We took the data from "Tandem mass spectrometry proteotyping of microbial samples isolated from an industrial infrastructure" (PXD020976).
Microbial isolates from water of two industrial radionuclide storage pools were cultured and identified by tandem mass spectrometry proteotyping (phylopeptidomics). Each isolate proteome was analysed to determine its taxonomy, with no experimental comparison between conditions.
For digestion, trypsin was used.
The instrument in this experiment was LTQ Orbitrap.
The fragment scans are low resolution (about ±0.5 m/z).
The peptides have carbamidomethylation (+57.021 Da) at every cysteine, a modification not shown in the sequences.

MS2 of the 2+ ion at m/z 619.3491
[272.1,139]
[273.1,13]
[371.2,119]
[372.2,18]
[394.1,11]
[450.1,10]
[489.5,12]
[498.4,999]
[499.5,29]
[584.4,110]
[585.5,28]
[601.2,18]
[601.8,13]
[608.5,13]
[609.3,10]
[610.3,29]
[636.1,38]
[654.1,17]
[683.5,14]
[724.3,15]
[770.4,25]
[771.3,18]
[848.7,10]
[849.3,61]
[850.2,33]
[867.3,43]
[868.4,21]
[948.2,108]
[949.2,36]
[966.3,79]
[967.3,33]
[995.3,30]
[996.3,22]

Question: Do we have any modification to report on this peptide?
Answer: Modifications to report: none.

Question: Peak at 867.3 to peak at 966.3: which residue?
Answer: Gap: 99.0 | Match: valine (V) | Residue mass: 99.1

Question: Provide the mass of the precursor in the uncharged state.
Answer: It is 1236.684 Da, since (m/z − 1.00728) × 2 gives that value.

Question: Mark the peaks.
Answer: 272.1 (y2), 371.2 (y3), 372.2 (y3 M+1), 498.4 (y9++), 584.4 (y5), 585.5 (y5 M+1), 610.3 (prec-H2O++), 636.1 (b6-H2O), 770.4 (y7), 849.3 (b8-H2O), 850.2 (b8-H2O M+1), 867.3 (b8), 868.4 (b8 M+1), 966.3 (b9), 967.3 (b9 M+1), 995.3 (y9), 996.3 (y9 M+1)

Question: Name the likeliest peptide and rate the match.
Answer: EIPQSVNVVPR (secure, 99%)